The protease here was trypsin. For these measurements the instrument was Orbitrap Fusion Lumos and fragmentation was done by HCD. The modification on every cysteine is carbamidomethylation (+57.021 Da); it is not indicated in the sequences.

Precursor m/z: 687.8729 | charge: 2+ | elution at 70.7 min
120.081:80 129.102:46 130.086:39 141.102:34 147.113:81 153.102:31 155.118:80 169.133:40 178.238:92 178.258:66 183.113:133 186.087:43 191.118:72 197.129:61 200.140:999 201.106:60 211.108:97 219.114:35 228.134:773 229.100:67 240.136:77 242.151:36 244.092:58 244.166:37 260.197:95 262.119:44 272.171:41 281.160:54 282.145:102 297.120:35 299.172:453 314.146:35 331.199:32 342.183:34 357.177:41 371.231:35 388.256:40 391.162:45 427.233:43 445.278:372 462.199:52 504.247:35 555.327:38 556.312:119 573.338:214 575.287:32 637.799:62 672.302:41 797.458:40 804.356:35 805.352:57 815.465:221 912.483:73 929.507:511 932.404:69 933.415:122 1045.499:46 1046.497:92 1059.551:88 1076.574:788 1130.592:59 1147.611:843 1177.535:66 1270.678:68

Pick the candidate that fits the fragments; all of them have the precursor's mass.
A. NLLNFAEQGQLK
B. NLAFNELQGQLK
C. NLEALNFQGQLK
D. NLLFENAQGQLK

B, sequence NLAFNELQGQLK.

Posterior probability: 99%
Ion assignments: [(147.113, "y1"), (260.197, "y2"), (388.256, "y3"), (445.278, "y4"), (573.338, "y5"), (815.465, "y7"), (929.507, "y8"), (1076.574, "y9"), (1147.611, "y10"), (228.134, "b2"), (299.172, "b3"), (129.102, "y1-H2O"), (130.086, "y1-NH3"), (371.231, "y3-NH3"), (556.312, "y5-NH3"), (797.458, "y7-H2O"), (912.483, "y8-NH3"), (1059.551, "y9-NH3"), (1130.592, "y10-NH3"), (211.108, "b2-NH3"), (281.160, "b3-H2O"), (282.145, "b3-NH3"), (672.302, "b6-NH3"), (200.140, "a2"), (186.087, "int(QG)"), (191.118, "int(AF-CO)"), (219.114, "int(AF)"), (242.151, "int(LQ)"), (244.092, "int(NE)"), (262.119, "int(FN)"), (314.146, "int(QGQ)"), (357.177, "int(NEL)"), (391.162, "int(FNE)"), (427.233, "int(LQGQ)"), (462.199, "int(AFNE)"), (504.247, "int(FNEL)"), (120.081, "F immonium")]